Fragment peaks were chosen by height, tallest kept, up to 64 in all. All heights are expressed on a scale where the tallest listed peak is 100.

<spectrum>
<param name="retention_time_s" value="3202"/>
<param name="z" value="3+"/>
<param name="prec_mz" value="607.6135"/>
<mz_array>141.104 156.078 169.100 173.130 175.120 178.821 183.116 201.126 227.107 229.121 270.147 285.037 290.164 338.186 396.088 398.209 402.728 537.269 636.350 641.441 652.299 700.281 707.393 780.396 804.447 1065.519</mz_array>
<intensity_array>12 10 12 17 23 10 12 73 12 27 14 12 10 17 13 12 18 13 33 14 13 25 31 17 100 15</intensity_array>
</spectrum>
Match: DLDEGPEC[Carbamidomethyl]TPAAQYVR (prob. 0.90)
Mods: carbamidomethylation on C8; Elemental formula: C76H117N21O29S; Mass error: +7.7 ppm; Bonds covered: 6 of 15; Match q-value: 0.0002; Protein match: Desmocollin-3 (DSC3, Q14574); Species: Homo sapiens
Assignments: 141.10 is PA-CO internal, 169.10 is PA internal, 175.12 is y1, 201.13 is a2, 227.11 is PE internal, 229.12 is b2, 270.15 is TPA internal, 402.73 is y7(2+), 636.35 is y5, 707.39 is y6, 804.45 is y7, 1065.52 is y9

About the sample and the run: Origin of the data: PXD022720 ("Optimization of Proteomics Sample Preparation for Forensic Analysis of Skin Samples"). Organism(s): Homo sapiens. The proteins had been digested by trypsin. Spectra were acquired on Q Exactive.